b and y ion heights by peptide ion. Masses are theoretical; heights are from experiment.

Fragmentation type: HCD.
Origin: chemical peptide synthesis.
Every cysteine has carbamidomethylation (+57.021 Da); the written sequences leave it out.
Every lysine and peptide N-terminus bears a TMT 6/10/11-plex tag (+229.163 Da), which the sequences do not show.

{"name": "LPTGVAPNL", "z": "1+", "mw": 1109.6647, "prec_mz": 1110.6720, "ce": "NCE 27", "data": [[343.198, 1300, "y3"], [343.254, 2900, "b1"], [414.235, 700, "y4"], [440.307, 200, "b2"], [541.355, 700, "b3"], [598.376, 800, "b4"], [697.445, 5000, "b5"], [768.482, 9999, "b6"], [865.534, 200, "b7"], [979.577, 700, "b8"]]}

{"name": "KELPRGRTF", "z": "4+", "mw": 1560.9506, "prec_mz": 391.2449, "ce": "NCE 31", "data": [[166.086, 1100, "y1"], [267.134, 400, "y2"], [294.218, 1500, "b1²⁺"], [358.739, 9999, "b2²⁺"], [361.574, 900, "b5³⁺"], [367.209, 400, "y6²⁺"], [380.582, 400, "b6³⁺"], [415.281, 5297, "b3²⁺"], [423.235, 200, "y3"], [423.751, 2700, "y7²⁺"], [432.615, 300, "b7³⁺"], [466.298, 200, "b8³⁺"], [480.257, 2600, "y4"], [488.272, 1300, "y8²⁺"], [570.369, 300, "b6²⁺"]]}

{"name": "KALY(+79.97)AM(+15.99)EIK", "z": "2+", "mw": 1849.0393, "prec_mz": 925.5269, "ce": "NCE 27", "data": [[376.276, 9999, "y1"], [489.360, 4599, "y2"], [587.428, 7402, "b1"], [618.402, 1500, "y3"], [658.465, 2600, "b2"], [737.893, 1100, "b8²⁺"], [771.549, 1700, "b3"], [836.475, 600, "y5"], [1014.579, 900, "b4"], [1079.505, 800, "y6"], [1192.589, 1400, "y7"], [1263.626, 3401, "y8"], [1361.694, 1600, "b7"], [1474.778, 2800, "b8"]]}

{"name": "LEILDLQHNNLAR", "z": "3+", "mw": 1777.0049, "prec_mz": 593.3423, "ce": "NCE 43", "data": [[175.119, 2700, "y1"], [246.156, 700, "y2"], [343.254, 2199, "b1"], [359.240, 600, "y3"], [362.696, 1500, "y6²⁺"], [472.297, 8900, "b2"], [473.283, 2500, "y4"], [483.267, 200, "y8²⁺"], [585.381, 6601, "b3"], [587.326, 4799, "y5"], [653.372, 100, "b9²⁺"], [653.865, 100, "y11²⁺"], [698.465, 1800, "b4"], [710.393, 100, "b10²⁺"], [724.385, 4199, "y6"], [813.492, 9999, "b5"], [852.443, 1100, "y7"], [926.576, 1000, "b6"], [965.528, 500, "y8"], [1054.635, 600, "b7"], [1080.554, 400, "y9"], [1193.639, 200, "y10"]]}

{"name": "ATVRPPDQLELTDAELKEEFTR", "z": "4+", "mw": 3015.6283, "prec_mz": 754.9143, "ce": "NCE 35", "data": [[175.119, 3152, "y1"], [276.167, 326, "y2"], [301.207, 1739, "b1"], [329.216, 1196, "b4²⁺"], [402.255, 1196, "b2"], [423.235, 1631, "y3"], [483.782, 9999, "b7²⁺"], [501.323, 1196, "b3"], [519.793, 435, "y6²⁺"], [547.811, 870, "b8²⁺"], [552.278, 1196, "y4"], [576.335, 2282, "y7²⁺"], [604.353, 543, "b9²⁺"], [640.856, 435, "y8²⁺"], [657.424, 435, "b4"], [668.875, 1739, "b10²⁺"], [676.375, 6957, "y9²⁺"], [681.320, 761, "y5"], [725.417, 1087, "b11²⁺"], [733.888, 435, "y10²⁺"], [775.941, 326, "b12²⁺"], [779.446, 978, "b17³⁺"], [784.412, 870, "y11²⁺"], [787.411, 870, "y18³⁺"], [822.460, 1739, "b18³⁺"], [833.454, 5761, "b13²⁺"], [840.954, 1413, "y12²⁺"], [865.474, 1631, "b19³⁺"], [868.973, 652, "b14²⁺"], [872.467, 435, "y20³⁺"], [905.475, 1848, "y13²⁺"], [906.150, 435, "y21³⁺"], [914.497, 435, "b20³⁺"], [933.494, 2174, "b15²⁺"], [948.179, 1522, "b21³⁺"], [962.017, 978, "y14²⁺"], [1026.047, 1848, "y15²⁺"], [1038.578, 543, "y6"], [1180.613, 1087, "y18²⁺"], [1280.705, 543, "y8"], [1351.742, 1739, "y9"]]}

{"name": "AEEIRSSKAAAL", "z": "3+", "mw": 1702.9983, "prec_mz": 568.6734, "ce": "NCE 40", "data": [[132.102, 1000, "y1"], [203.139, 1000, "y2"], [274.176, 100, "y3"], [301.207, 1500, "b1"], [414.742, 1500, "b5²⁺"], [430.250, 3300, "b2"], [516.822, 2800, "y8²⁺"], [559.292, 9198, "b3"], [573.364, 9999, "y9²⁺"], [637.885, 1700, "y10²⁺"], [672.377, 2900, "b4"], [715.922, 200, "b9²⁺"], [751.441, 300, "b10²⁺"], [789.503, 600, "y6"], [876.535, 1700, "y7"], [1002.542, 400, "b7"]]}

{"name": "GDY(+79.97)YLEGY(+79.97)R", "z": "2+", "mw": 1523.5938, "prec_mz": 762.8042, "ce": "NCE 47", "data": [[175.119, 6498, "y1"], [287.192, 1500, "b1"], [402.219, 9999, "b2"], [418.149, 900, "y2"], [475.170, 4599, "y3"], [604.213, 500, "y4"], [645.248, 3100, "b3"], [717.297, 700, "y5"], [808.312, 2099, "b4"], [880.360, 300, "y6"], [921.396, 400, "b5"], [1050.438, 100, "b6"], [1123.390, 400, "y7"]]}

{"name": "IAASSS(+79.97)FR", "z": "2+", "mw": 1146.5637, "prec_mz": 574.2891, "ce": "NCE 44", "data": [[175.119, 9999, "y1"], [322.187, 3401, "y2"], [343.254, 5898, "b1"], [414.291, 5297, "b2"], [485.328, 5800, "b3"], [572.361, 4699, "b4"]]}

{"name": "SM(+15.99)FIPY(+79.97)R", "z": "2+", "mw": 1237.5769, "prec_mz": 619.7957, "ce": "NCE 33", "data": [[175.119, 9701, "y1"], [317.202, 3200, "b1"], [418.149, 500, "y2"], [464.238, 1400, "b2"], [515.201, 7797, "y3"], [611.306, 9999, "b3"], [628.285, 2600, "y4"], [724.390, 7099, "b4"], [775.354, 1999, "y5"], [922.389, 700, "y6"], [1064.473, 1200, "b6"]]}

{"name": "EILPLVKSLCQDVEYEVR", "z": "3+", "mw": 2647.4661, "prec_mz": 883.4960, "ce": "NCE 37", "data": [[175.119, 5644, "y1"], [274.187, 8388, "y2"], [359.213, 9193, "b1"], [403.230, 484, "y3"], [472.297, 9999, "b2"], [566.293, 3386, "y4"], [585.381, 9677, "b3"], [626.426, 3547, "b7²⁺"], [669.942, 1936, "b8²⁺"], [682.434, 645, "b4"], [695.336, 645, "y5"], [726.484, 1774, "b9²⁺"], [794.404, 5483, "y6"], [795.518, 1612, "b5"], [806.499, 1129, "b10²⁺"], [870.528, 968, "b11²⁺"], [894.586, 1451, "b6"], [909.431, 968, "y7"], [927.485, 1129, "y13²⁺"], [928.042, 4838, "b12²⁺"], [977.576, 645, "b13²⁺"], [1032.553, 3386, "y15²⁺"], [1037.490, 645, "y8"], [1042.097, 1936, "b14²⁺"], [1089.095, 1129, "y16²⁺"], [1145.638, 645, "y17²⁺"], [1188.150, 806, "b16²⁺"], [1197.521, 1290, "y9"], [1237.684, 484, "b17²⁺"], [1310.604, 645, "y10"], [1397.637, 1290, "y11"]]}

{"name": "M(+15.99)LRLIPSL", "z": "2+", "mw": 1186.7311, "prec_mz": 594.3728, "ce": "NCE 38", "data": [[132.102, 500, "y1"], [219.134, 1899, "y2"], [316.187, 9999, "y3"], [377.206, 500, "b1"], [380.241, 1000, "b4²⁺"], [429.271, 600, "y4"], [436.783, 1600, "b5²⁺"], [485.309, 300, "b6²⁺"], [490.290, 400, "b2"], [528.826, 800, "b7²⁺"], [542.355, 300, "y5"], [698.456, 900, "y6"], [759.475, 200, "b4"], [811.540, 1400, "y7"], [872.559, 500, "b5"], [969.612, 3000, "b6"]]}